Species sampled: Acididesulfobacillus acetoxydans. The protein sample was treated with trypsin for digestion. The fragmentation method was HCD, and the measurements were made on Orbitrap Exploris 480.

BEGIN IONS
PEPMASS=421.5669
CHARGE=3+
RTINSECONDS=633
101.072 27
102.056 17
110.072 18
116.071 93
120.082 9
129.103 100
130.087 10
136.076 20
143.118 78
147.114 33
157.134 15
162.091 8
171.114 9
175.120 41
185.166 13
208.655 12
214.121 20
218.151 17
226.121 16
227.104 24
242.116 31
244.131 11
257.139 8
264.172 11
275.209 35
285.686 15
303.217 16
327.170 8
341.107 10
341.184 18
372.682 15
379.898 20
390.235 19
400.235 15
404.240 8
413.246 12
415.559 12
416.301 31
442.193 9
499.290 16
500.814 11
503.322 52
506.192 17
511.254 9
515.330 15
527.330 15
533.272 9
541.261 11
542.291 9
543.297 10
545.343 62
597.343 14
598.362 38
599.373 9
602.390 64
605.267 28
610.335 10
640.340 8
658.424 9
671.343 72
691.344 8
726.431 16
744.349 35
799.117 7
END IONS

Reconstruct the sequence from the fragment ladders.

The precursor m/z of 421.5669 at charge 3+ translates to a neutral mass of 1261.679 Da.

The y series is read from the C-terminus and starts from water plus a proton (19.018):
y1 175.120: +156.102 = R
y2 303.217: +128.097 = K
y3 416.301: +113.084 = L/I
y4 545.343: +129.042 = E
y5 658.424: +113.081 = L/I
Between the last y ion and the whole peptide (MH+): 604.26 = a gap, left open

b series from the N-terminal end, starting value H+ (1.007):
b 506.192: +505.185 = a gap, left open
b 605.267: +99.075 = V

So far the sequence reads [505.185 Da]VLELKR, with masses in place of the unread parts. I and L are not distinguished.

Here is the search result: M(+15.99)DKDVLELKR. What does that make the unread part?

505.185 = M(+15.99)DKD (calculated 505.184)
Peptide mass: 1261.670 Da (calculated).

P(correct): 99%
Peak assignments:
  102.056 immonium E
  175.120 y1
  208.655 y3²⁺
  264.172 y4-H2O²⁺
  303.217 y2
  327.170 b3-CH4SO
  400.235 p-CH4SO³⁺
  415.559 p-H2O³⁺
  416.301 y3
  442.193 b4-CH4SO
  500.814 y8²⁺
  506.192 b4
  527.330 y4-H2O
  541.261 b5-CH4SO
  545.343 y4
  605.267 b5
  658.424 y5